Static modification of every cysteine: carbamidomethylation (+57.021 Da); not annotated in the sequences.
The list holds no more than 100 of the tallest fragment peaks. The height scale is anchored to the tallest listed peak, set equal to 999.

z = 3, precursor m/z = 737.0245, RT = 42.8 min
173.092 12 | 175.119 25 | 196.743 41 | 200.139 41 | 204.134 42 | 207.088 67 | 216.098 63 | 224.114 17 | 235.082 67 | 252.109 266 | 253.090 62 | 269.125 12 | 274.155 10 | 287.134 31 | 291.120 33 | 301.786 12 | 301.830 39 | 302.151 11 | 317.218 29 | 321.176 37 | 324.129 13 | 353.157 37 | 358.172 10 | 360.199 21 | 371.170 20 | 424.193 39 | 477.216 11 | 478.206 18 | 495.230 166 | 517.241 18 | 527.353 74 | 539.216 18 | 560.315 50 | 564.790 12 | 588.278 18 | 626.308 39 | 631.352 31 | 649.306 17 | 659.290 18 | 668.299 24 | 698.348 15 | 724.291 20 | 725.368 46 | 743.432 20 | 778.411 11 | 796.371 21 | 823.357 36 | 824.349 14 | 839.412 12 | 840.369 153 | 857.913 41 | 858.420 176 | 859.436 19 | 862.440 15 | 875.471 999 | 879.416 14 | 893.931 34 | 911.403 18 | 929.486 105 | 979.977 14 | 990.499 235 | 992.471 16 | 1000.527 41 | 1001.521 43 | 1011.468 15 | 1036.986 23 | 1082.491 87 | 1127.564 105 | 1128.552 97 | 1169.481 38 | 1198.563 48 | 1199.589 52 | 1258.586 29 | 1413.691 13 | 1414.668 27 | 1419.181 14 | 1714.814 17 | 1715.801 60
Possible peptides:
1. HNTAAPGFSQAHDPFASLANR, 99%
Formula: C96H141N31O30 | Calculated mass: 2208.0461 Da | Matched intensity: 59% | Bonds covered: 15 of 20 | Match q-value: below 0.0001 | Protein: mRNA decay factor PAT1 domain-containing protein (SMACR_04662, A0A8S8ZVE5) | Position in protein: 11-31 | Species: Sordaria macrospora
Fragment assignments:
875.47  y(8)
252.11  b(2)
990.50  y(9)
495.23  b(5)
1127.56  y(10)
1082.49  b(11)
235.08  b(2)-17
216.10  int. NT
560.32  y(5)
857.91  y(16)(2+)
424.19  b(4)
353.16  b(3)
287.13  int. NTA
631.35  y(6)
175.12  y(1)
796.37  b(8)
360.20  y(3)
478.21  b(5)-17
588.28  int. PGFSQA
517.24  int. PGFSQ
659.29  b(13)-17(2+)
1714.81  y(16)
649.31  b(7)
224.11  a(2)
698.35  y(13)-18(2+)
1011.47  b(10)
1413.69  y(13)
324.13  int. AHD
269.13  int. NTA-18
173.09  int. TA
302.15  int. PGF
477.22  b(5)-18
778.41  y(7)
358.17  int. NTAA

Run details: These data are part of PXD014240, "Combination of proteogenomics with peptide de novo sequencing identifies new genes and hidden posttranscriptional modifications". Sample source (organism): Sordaria macrospora. The sample: strain: R19027 (wild type); genotype: wild type; genome: PRJNA391581; material: mycelium; time: 7 days; medium: BMM liquid medium; method: trypsin digestion, pH 8. The protease used was trypsin.